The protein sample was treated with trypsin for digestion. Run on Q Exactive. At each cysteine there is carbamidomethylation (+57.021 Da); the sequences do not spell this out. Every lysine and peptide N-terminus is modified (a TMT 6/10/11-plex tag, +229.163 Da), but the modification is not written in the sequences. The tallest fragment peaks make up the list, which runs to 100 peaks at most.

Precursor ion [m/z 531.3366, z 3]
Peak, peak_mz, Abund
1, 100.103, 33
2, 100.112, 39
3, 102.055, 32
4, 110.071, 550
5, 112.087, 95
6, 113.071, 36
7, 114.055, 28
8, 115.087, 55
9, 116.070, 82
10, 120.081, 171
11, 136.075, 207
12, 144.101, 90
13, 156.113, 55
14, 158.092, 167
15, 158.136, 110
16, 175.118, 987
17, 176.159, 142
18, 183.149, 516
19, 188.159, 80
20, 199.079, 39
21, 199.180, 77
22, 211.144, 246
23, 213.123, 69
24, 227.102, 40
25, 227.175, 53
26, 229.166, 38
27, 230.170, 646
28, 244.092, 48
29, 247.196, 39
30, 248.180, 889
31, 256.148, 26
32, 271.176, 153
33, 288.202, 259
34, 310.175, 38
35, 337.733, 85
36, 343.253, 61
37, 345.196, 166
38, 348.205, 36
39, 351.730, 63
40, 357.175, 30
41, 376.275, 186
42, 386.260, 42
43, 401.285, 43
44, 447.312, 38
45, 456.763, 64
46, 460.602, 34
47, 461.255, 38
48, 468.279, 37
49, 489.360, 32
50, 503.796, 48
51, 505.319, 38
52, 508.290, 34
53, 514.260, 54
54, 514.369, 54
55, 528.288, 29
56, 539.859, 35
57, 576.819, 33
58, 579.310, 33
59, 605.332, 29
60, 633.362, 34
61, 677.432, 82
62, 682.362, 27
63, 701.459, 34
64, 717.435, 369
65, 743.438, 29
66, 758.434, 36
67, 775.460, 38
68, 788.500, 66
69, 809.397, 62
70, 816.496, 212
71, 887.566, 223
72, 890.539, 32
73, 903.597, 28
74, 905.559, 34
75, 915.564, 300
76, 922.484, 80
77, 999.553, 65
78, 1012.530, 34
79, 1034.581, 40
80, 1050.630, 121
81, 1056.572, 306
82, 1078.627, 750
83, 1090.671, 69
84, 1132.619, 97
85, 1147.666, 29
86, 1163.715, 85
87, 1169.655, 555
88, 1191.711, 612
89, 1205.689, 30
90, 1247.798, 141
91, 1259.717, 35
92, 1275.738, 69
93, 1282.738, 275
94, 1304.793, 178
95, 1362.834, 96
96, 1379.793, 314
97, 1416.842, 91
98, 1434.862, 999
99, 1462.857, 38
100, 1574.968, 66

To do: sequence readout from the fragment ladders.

The precursor has m/z 531.3366 and charge 3+, which gives a neutral mass of 1590.988 Da.

In the y series, reading runs from the C-terminus and begins at water plus a proton (19.018):
y1 175.118: +156.100 = R
y2 288.202: +113.084 = L/I
y3 401.285: +113.083 = L/I
y4 514.369: +113.084 = L/I
y5 677.432: +163.063 = Y
y7 890.539: +213.107 = perhaps G + R, or N + V (order unknown)
y8 1247.798: +357.259 = K(+229.16)
What remains between the final y ion and the whole peptide (MH+)? 344.20 = D with the terminal +229.16

b ions: N-terminus first, starting mass one proton (1.007):
b1 345.196: +344.189 = D with the terminal +229.16
b3 816.496: +471.300 = perhaps K(+229.16) + N (order unknown)
b4 915.564: +99.068 = V
b5 1078.627: +163.063 = Y
b6 1191.711: +113.084 = L/I
b7 1304.793: +113.082 = L/I
Difference between MH+ less water and the last b ion: 269.19 = perhaps L/I + R (order unknown)

From b 816.496, y 890.539 and the neutral mass: 114.03 = N

The matched sequence, DKNVYIILR, has a theoretical mass of 1590.986 Da. Caveat: nothing in these steps tells L from I.

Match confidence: confident
Fragment assignments: 112.09 [imm(R-NH3)] | 136.08 [imm(Y)] | 158.09 [y1-NH3+] | 175.12 [y1+] | 230.17 [intact tag] | 271.18 [y2-NH3+] | 288.20 [y2+] | 345.20 [b1+] | 351.73 [b2++] | 401.29 [y3+] | 514.37 [y4+] | 677.43 [y5+] | 788.50 [a3+] | 816.50 [b3+] | 887.57 [a4+] | 890.54 [y7+] | 915.56 [b4+] | 1050.63 [a5+] | 1078.63 [b5+] | 1163.72 [a6+] | 1191.71 [b6+] | 1247.80 [y8+] | 1304.79 [b7+]